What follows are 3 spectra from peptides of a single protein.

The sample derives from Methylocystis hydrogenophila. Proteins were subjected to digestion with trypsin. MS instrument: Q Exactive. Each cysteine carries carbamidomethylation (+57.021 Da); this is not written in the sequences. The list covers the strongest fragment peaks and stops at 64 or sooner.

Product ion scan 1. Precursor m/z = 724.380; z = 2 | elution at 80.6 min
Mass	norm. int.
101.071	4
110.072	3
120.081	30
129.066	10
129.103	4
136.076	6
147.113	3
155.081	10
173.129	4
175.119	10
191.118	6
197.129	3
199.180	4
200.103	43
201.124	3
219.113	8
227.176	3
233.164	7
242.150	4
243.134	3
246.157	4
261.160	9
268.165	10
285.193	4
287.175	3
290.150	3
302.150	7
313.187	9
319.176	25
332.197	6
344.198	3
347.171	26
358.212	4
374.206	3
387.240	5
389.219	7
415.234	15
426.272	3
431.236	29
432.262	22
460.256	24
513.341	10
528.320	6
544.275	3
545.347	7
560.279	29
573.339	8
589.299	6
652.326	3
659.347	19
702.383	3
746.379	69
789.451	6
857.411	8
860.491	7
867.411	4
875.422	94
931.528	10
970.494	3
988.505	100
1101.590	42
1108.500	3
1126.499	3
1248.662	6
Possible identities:
1. GAAFLLESVEGGAAR [firm]
Matched peaks: y1 at 175.119 | y2 at 246.157 | y5 at 431.236 | y6 at 560.279 | y7 at 659.347 | y8 at 746.379 | y9 at 875.422 | y10 at 988.505 | y11 at 1101.590 | y12 at 1248.662 | b2 at 129.066 | b3 at 200.103 | b4 at 347.171 | b5 at 460.256 | b6 at 573.339 | b7 at 702.383 | y9-H2O at 857.411 | y10-H2O at 970.494 | a2 at 101.071 | a4 at 319.176 | a5 at 432.262 | a6 at 545.347 | int AF-CO at 191.118 | int LL-CO at 199.180 | int AF at 219.113 | int LL at 227.176 | int FL-CO at 233.164 | int LE at 243.134 | int FL at 261.160 | int AAF at 290.150 | int AFL at 332.197 | Imm-F at 120.081

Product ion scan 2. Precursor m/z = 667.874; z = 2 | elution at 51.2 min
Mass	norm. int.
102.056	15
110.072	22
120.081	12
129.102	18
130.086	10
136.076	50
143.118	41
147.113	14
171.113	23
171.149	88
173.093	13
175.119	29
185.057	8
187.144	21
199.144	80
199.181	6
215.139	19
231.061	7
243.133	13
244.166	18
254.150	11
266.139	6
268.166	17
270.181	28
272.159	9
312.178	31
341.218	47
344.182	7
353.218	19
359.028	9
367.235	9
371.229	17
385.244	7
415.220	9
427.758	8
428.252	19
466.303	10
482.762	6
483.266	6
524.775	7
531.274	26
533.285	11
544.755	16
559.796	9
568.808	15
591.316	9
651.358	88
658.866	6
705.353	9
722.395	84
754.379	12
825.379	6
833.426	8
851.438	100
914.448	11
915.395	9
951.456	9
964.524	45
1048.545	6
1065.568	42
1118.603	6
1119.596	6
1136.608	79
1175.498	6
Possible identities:
1. VVATLEAPLEHR [firm]
Matched peaks: y1 at 175.119 | y2 at 312.178 | y5 at 651.358 | y6 at 722.395 | y7 at 851.438 | y8 at 964.524 | y8²⁺ at 482.762 | y9 at 1065.568 | y9²⁺ at 533.285 | y10 at 1136.608 | y10²⁺ at 568.808 | b2 at 199.144 | b3 at 270.181 | b4 at 371.229 | y7-H2O at 833.426 | y9-NH3 at 1048.545 | y9-NH3²⁺ at 524.775 | y10-H2O at 1118.603 | y10-H2O²⁺ at 559.796 | b4-H2O at 353.218 | b5-H2O at 466.303 | a2 at 171.149 | precursor-H2O²⁺ at 658.866 | int VA-CO at 143.118 | int VA at 171.113 | int AT at 173.093 | int TL-CO at 187.144 | int TL at 215.139 | int LE at 243.133 | int VAT-H2O at 254.150 | int VAT at 272.159 | int TLE at 344.182 | int VATL at 385.244 | int ATLE at 415.220 | Imm-E at 102.056 | Imm-H at 110.072 | y8²⁺ M+1 at 483.266

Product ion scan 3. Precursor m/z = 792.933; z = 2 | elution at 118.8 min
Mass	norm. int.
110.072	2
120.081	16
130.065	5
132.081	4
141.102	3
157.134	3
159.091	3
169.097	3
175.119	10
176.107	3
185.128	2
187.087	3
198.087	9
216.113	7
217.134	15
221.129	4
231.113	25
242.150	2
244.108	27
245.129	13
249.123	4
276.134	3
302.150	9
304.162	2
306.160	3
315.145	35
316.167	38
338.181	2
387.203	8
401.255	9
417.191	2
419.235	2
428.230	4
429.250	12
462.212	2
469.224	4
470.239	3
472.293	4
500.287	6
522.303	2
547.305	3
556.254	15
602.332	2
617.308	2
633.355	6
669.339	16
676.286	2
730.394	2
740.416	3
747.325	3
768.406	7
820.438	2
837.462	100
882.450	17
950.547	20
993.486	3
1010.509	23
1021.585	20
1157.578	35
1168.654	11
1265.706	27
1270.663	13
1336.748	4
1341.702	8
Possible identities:
1. FTAPFALPAFALYR [firm]
Matched peaks: y1 at 175.119 | y2 at 338.181 | y4 at 522.303 | y6 at 740.416 | y7 at 837.462 | y7²⁺ at 419.235 | y8 at 950.547 | y9 at 1021.585 | y10 at 1168.654 | y11 at 1265.706 | y11²⁺ at 633.355 | y12 at 1336.748 | b2 at 249.123 | y7-NH3 at 820.438 | b2-H2O at 231.113 | b3-H2O at 302.150 | b6-H2O at 617.308 | b7-H2O at 730.394 | a2 at 221.129 | int AP-CO at 141.102 | int AL-CO at 157.134 | int AP at 169.097 | int AL at 185.128 | int PF-CO at 217.134 | int PF at 245.129 | int APF at 316.167 | int APFA at 387.203 | int PFAL at 429.250 | int PAFAL at 500.287 | Imm-F at 120.081
Probable co-eluting peptide: GWALFQNVISYMR (2+), giving b2 at 244.108 | y2 at 306.160 | b3 at 315.145 | b4 at 428.230 | y3 at 469.224 | y4 at 556.254 | y5 at 669.339 | y6 at 768.406 | y7 at 882.450 | y8 at 1010.509 | y9 at 1157.578 | y10 at 1270.663 | y11 at 1341.702

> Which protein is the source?
Anthranilate synthase component 1 (trpE, A0A3G8M4E3, Methylocystis rosea).

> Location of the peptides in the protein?
GAAFLLESVEGGAAR (49-63), VVATLEAPLEHR (204-215), FTAPFALPAFALYR (262-275).

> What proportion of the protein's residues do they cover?
41 of its 509 residues (8%).